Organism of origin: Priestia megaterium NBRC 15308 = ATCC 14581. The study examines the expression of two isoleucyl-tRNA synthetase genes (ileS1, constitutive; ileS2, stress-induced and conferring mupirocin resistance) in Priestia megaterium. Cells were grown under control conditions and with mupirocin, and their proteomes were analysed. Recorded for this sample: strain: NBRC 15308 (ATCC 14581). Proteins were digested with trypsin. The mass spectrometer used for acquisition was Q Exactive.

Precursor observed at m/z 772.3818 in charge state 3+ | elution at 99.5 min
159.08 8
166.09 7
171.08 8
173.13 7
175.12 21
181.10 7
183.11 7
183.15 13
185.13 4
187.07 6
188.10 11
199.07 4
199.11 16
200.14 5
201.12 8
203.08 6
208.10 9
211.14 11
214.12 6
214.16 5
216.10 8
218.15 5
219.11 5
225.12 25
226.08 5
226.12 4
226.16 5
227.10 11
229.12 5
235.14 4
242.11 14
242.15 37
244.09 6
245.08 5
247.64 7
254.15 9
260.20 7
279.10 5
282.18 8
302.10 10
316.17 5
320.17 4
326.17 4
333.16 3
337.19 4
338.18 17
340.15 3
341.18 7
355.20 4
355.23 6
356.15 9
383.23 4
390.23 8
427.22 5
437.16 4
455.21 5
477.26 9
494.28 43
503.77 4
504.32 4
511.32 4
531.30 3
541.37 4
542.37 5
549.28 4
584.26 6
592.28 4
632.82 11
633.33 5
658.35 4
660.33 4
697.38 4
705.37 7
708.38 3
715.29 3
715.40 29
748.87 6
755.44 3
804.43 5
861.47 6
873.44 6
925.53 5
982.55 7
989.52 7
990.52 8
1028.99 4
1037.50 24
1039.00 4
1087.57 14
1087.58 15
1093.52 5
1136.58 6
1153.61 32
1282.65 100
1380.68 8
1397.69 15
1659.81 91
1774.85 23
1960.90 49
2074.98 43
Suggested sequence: IQLGEDYVDEFGQVIDRYR (confidence 0.99)
Modified residues: none
Molecular formula: C103H155N27O34
Monoisotopic mass: 2314.1230 Da
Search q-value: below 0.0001
Organism: Priestia megaterium
Observed mass: 2314.124 Da
Peaks accounted for:
159.08: int. GE-CO
175.12: y1+
187.07: int. GE
201.12: int. ID-CO
214.16: a2+
225.12: b2-NH3+
229.12: int. ID
242.15: b2+
245.08: int. ED
247.64: y3++
279.10: int. DY
302.10: int. GED
320.17: y2-H2O+
333.16: int. FGQ
338.18: y2+
355.23: b3+
477.26: y3-NH3+
494.28: y3+
503.77: y8++
592.28: y4-NH3+
632.82: y10-H2O++
705.37: y5-NH3+
748.87: y12++
804.43: y6-NH3+
989.52: y8-NH3+
1028.99: y17-NH3++
1037.50: y17++
1136.58: y9-NH3+
1153.61: y9+
1282.65: y10+
1397.69: y11+
1659.81: y13+
1774.85: y14+
1960.90: y16+
Further peaks fit a co-eluting peptide: NTPGVTGFVGSAGSGSKPTALLPEEVEMILK [z=4] - b2+ 216.10, y2+ 260.20, y4+ 504.32, y7+ 861.47, b9+ 873.44, y8+ 990.52, y9+ 1087.57